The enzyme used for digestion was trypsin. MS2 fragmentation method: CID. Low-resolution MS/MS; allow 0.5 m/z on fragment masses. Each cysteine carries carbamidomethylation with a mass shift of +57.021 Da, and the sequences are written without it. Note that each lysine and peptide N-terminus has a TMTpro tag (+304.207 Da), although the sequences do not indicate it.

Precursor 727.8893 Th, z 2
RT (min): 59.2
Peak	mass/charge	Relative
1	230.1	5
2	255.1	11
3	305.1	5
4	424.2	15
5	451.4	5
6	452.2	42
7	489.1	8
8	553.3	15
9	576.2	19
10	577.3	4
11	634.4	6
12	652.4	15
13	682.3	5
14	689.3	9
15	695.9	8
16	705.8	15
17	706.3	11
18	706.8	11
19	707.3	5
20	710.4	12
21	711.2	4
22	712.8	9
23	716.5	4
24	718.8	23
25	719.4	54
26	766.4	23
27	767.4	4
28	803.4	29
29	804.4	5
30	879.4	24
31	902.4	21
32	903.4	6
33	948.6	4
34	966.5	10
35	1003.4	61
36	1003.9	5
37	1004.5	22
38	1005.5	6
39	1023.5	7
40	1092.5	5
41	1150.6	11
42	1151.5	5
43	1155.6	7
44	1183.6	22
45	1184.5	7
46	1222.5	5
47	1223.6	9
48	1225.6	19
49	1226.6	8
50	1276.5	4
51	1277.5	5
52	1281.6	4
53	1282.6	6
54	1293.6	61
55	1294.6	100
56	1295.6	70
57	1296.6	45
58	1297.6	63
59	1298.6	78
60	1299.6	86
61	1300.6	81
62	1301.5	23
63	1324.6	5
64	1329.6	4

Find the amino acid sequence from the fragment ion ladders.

The neutral mass of the precursor (m/z 727.8893, 2+) is 1453.764 Da.

From a start of water plus a proton (19.018), the y ions read from the C-terminal end:
y 489.1: +470.1 = a stretch that the mass alone does not identify
y 576.2: +87.1 = S
y 689.3: +113.1 = L/I
y 803.4: +114.1 = N
y 902.4: +99.0 = V
y 1003.4: +101.0 = T
From the last y ion up to MH+: 451.4 = F with the terminal +304.21

For the b series, read from the N-terminus and start from a proton (1.007):
b1 452.2: +451.2 = F with the terminal +304.21
b2 553.3: +101.1 = T
b3 652.4: +99.1 = V
b4 766.4: +114.0 = N
b5 879.4: +113.0 = L/I
b6 966.5: +87.1 = S
b7 1023.5: +57.0 = G
b8 1183.6: +160.1 = C(+57.02)
From the final b ion to the full peptide (MH+, water subtracted): 253.2 = a gap, perhaps P + R

Result: FTVNLSGC[253.2 Da], incomplete where a mass is shown. L = Leu or Ile.

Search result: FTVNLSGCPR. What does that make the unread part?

PR weighs 253.154, for the gap of 253.2.
Whole peptide: calculated 1453.767 Da, measured 1453.764.

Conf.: near certain
What each peak is:
255.1  y2-NH3
424.2  a1
452.2  b1
489.1  y4
553.3  b2
576.2  y5
577.3  y5+i
634.4  b3-H2O
652.4  b3
689.3  y6
718.8  prec-H2O²⁺
766.4  b4
767.4  b4+i
803.4  y7
804.4  y7+i
879.4  b5
902.4  y8
903.4  y8+i
948.6  b6-H2O
966.5  b6
1003.4  y9
1023.5  b7
1155.6  a8
1183.6  b8
1184.5  b8+i